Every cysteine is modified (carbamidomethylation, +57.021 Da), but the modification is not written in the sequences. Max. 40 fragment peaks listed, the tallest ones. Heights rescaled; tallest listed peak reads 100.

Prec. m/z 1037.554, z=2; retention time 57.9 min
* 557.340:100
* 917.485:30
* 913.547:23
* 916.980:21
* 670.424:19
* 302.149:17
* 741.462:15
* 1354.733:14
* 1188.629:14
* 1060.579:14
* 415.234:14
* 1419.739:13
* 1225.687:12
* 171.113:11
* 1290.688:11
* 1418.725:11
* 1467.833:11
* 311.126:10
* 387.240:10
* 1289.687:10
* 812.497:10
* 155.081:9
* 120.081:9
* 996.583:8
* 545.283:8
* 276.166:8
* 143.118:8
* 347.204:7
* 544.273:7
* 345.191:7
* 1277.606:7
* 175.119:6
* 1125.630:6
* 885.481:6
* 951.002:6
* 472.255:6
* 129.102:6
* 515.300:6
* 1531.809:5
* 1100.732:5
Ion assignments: 175.12 (y1); 276.17 (y2); 347.20 (y3); 557.34 (y5); 670.42 (y6); 741.46 (y7); 812.50 (y8); 913.55 (y9); 1060.58 (y10); 1188.63 (y11); 1289.69 (y12); 1418.73 (y13); 1531.81 (y14); 916.98 (y17++); 171.11 (b2); 996.58 (y10-CH4SO); 1225.69 (y12-CH4SO); 1354.73 (y13-CH4SO); 143.12 (a2); 155.08 (int(PG)); 302.15 (int(PGF)); 415.23 (int(PGFI)); 544.27 (int(PGFIE)); 120.08 (imm. F); 917.49 (y17++ iso1); 1290.69 (y12 iso1); 1419.74 (y13 iso1)
Proposed peptide: AVAPGFIETQM(+15.99)TAAIPLATR (prob. 99%)
Modified residues: oxidation on M11; Formula: C92H152N24O28S; Backbone bonds with an ion: 15 of 19; Protein: 3-oxoacyl-[acyl-carrier-protein] reductase [NADH] (fabG4, I6Y778); Protein positions: 387-406; Residues whose order the peaks leave open: A1-V2, P4-F6, P16-L17

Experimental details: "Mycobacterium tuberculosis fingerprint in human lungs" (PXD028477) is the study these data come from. Organisms in this study: Homo sapiens and Mycobacterium tuberculosis H37Rv. Sample details: material: exhaled breath condensate; extract: total protein, trypsin digest. Proteins were subjected to digestion with trypsin. Run on Q Exactive HF-X.